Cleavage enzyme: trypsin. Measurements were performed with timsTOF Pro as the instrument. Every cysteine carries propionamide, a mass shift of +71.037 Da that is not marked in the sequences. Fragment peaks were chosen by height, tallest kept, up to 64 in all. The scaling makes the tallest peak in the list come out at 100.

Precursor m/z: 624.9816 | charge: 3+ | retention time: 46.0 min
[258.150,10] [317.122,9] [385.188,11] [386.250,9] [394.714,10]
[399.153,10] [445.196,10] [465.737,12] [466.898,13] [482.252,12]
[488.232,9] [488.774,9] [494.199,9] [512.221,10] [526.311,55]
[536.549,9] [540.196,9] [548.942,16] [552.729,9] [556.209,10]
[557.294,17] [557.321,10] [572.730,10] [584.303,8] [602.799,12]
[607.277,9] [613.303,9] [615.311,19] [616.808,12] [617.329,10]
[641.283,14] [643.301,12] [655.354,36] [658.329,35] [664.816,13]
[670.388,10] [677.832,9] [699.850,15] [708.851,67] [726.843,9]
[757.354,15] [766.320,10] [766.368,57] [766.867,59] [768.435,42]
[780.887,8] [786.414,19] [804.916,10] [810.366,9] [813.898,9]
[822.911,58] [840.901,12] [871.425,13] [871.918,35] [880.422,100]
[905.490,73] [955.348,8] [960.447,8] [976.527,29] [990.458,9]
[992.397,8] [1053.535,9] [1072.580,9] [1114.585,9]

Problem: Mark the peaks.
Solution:
880.422  y15(2+)
905.490  y7
708.851  y12(2+)
766.867  y13(2+) M+1
822.911  y14(2+)
766.368  y13(2+)
526.311  y4
768.435  y6
655.354  y5
871.918  y15-NH3(2+)
658.329  y11(2+)
976.527  y8
557.294  y9(2+)
548.942  y14(3+)
699.850  y12-H2O(2+)
757.354  y13-H2O(2+)
871.425  y15-H2O(2+)
840.901  b15-H2O(2+)
445.196  int. DLDT
488.774  y8(2+)
813.898  y14-H2O(2+)

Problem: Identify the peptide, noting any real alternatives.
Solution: IDLDTSDHAHLEHITR 0.99